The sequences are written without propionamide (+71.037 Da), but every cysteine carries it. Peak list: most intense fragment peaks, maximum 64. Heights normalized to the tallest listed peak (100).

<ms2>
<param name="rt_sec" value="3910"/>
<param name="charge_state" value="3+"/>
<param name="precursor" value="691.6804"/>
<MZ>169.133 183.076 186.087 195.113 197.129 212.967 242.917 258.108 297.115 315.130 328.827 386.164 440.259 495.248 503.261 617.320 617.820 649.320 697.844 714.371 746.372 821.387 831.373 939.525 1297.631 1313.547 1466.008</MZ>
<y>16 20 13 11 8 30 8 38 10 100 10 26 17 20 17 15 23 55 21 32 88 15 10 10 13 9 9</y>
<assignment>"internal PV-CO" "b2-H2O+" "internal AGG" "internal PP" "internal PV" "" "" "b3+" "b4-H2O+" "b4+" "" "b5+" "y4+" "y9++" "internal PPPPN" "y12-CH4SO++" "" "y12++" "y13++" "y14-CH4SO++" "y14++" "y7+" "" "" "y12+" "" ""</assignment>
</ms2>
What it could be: {"[Acetyl]-SAGGAPVPPPPNPAM[Oxidation]SFPAPR": "90%"}
Chemical formula: C93H141N25O27S
Monoisotopic mass: 2072.0149 Da
Cleavages seen: 9 of 20
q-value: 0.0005
Source protein: Protein MAL2 (MAL2, A2VE13)
Position in protein: 2-22
Precursor neutral mass: 2072.019 Da

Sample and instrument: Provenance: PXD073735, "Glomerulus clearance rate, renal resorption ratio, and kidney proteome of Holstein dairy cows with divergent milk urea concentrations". The sample was obtained from Bos taurus. Sample details: strain: German Holstein; material: kidney cortex and medulla; medium: total mixed ration, 15% crude protein. Proteins were subjected to digestion with trypsin. For these measurements the instrument was Q Exactive HF.